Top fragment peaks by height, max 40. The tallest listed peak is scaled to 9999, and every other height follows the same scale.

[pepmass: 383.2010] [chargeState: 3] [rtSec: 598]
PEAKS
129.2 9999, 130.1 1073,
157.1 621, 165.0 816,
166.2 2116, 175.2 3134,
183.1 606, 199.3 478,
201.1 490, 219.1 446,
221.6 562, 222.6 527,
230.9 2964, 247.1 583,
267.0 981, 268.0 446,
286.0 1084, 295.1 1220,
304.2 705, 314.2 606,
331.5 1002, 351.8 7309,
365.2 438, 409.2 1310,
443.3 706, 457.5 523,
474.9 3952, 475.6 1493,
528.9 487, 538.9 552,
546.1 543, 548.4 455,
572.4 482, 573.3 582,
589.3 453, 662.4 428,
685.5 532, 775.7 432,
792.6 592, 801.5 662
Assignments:
166.2 b3^2 or y2^2
175.2 y1
230.9 y3^2
295.1 y4^2
331.5 y2 or b3
351.8 y5^2
409.2 y6^2 or b7^2
474.9 y7^2
538.9 y8^2
Proposed peptides:
1. AKMDLEERR, 99%
Modifications: none
Monoisotopic mass: 1146.5815 Da
Precursor error: -0.3 ppm
Intensity explained: 45%
Bonds covered: 6 of 8
Protein: Amyloid beta precursor like protein 1 (APLP1, P51693)
Observed mass: 1146.581 Da

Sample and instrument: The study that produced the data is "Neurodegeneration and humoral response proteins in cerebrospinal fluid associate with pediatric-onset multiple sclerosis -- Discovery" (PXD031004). This sample is of Homo sapiens origin. Sample details: material: cerebrospinal fluid; time: first demyelinating attack. Proteins were proteolysed with trypsin. Run on Orbitrap Fusion. Fragment masses are of low resolution, good to about 0.5 m/z.